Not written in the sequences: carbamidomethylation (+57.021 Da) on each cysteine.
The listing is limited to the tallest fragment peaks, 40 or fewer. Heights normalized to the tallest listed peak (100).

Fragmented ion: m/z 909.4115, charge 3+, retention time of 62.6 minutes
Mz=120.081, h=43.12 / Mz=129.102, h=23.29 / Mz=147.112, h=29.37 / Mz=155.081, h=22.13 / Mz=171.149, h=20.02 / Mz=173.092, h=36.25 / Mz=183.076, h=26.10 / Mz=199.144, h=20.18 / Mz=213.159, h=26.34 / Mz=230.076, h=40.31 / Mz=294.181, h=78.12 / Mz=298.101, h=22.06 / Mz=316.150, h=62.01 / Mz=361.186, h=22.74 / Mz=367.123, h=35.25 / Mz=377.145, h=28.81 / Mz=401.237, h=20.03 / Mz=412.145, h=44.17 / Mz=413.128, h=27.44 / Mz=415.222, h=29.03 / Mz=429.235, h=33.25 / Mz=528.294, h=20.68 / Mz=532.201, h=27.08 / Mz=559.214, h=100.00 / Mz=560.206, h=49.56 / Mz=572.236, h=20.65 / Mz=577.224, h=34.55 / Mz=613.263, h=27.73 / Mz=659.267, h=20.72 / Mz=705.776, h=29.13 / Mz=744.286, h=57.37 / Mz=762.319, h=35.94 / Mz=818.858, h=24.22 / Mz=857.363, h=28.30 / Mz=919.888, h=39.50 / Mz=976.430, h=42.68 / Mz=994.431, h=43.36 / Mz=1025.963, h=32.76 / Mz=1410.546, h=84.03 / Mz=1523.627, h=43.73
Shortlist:
  EADNFVVLSDILGDEDHLGDM(diox)DFK: 85%
Theoretical neutral mass: 2725.2065 Da; Explained intensity: 84%; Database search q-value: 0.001; Neutral mass: 2725.213 Da; Order not shown by the fragments: E1-F5, S9-D10, G13-D16, G19-D20, M21-D22
Fragment matches: 120.081 = F immonium, 129.102 = y1-H2O, 147.112 = y1, 171.149 = int. VV-CO, 173.092 = a2, 183.076 = b2-H2O, 199.144 = int. VV, 213.159 = int. VL, 230.076 = int. DN, 294.181 = y2, 298.101 = b3-H2O, 316.150 = int. LSD, 361.186 = int. NFV, 377.145 = int. DNF, 412.145 = b4-H2O, 413.128 = b4-NH3, 429.235 = int. LSDI, 559.214 = b5-H2O, 572.236 = y4, 577.224 = b5, 659.267 = b6-NH3, 705.776 = y12(2+), 744.286 = y6, 762.319 = y13(2+), 818.858 = y14(2+), 857.363 = y7, 919.888 = y16(2+), 976.430 = y17(2+), 994.431 = y8, 1025.963 = y18(2+), 1410.546 = y12, 1523.627 = y13

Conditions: For digestion, trypsin was used. Spectra were recorded on Q Exactive using HCD fragmentation.